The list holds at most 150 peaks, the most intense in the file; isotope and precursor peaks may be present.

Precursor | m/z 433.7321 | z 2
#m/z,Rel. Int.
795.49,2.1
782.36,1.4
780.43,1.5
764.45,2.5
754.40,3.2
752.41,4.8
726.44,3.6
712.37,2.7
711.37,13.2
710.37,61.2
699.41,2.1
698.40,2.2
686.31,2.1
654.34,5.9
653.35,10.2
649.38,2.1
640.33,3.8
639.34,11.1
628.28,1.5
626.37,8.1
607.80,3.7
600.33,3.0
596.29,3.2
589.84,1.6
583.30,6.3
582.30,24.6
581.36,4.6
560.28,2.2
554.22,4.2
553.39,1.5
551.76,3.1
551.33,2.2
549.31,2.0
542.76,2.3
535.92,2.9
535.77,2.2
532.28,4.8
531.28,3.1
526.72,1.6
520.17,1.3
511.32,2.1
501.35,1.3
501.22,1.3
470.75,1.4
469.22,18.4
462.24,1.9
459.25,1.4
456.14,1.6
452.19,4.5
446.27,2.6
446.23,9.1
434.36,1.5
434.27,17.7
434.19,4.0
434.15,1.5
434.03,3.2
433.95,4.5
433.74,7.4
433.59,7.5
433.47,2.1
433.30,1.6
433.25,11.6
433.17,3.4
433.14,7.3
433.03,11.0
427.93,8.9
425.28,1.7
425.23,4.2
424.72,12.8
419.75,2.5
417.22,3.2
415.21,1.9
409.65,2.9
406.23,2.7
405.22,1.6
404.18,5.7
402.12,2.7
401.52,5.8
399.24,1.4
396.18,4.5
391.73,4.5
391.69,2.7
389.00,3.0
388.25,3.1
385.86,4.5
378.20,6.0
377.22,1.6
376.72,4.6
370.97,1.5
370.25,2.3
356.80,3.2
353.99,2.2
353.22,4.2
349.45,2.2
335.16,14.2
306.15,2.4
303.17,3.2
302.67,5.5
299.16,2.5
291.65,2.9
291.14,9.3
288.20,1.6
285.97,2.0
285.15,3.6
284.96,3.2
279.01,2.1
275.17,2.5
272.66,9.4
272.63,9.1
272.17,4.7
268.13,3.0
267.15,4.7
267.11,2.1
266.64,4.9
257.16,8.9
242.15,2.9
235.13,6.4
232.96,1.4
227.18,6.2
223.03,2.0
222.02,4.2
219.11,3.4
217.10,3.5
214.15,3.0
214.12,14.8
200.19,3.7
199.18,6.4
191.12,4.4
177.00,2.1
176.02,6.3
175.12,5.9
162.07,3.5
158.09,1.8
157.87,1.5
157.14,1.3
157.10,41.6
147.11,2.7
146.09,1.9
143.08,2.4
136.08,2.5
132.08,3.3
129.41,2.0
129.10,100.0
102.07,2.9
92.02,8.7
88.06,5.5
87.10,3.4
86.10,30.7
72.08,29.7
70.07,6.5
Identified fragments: y1 = 175.12, y2 = 306.15, y3 = 469.22, y4 = 582.30, y4++ = 291.65, y5 = 653.35, y6 = 710.37, y7++ = 405.22, b2 = 157.10, b3 = 214.12, b4 = 285.15, y1-NH3 = 158.09, y3-NH3 = 452.19, b4-H2O = 267.15, a2 = 129.10, a4 = 257.16, precursor-H2O++ = 424.72, internal-GAL = 242.15, immonium V = 72.08, immonium L/I = 86.10, immonium Y = 136.08, immonium L/I M+1 = 87.10, precursor-H2O++ M+1 = 425.23, y6 M+1 = 711.37, y6 M+2 = 712.37
Top hit: GVGALYMR [very strong]
Mass error: +1.9 ppm
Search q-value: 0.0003
Neutral mass: 865.450 Da

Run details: The sample originates from Morus alba. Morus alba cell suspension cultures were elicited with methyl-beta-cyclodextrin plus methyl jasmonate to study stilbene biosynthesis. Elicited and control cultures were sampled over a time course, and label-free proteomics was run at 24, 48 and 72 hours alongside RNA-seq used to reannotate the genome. The sample: material: suspension culture cells; extract: total protein, phenol extraction, tryptic digest; treatment: control (unelicited); time: 72 h. The protease here was trypsin. Instrument: 6550 iFunnel Q-TOF LC/MS, CID.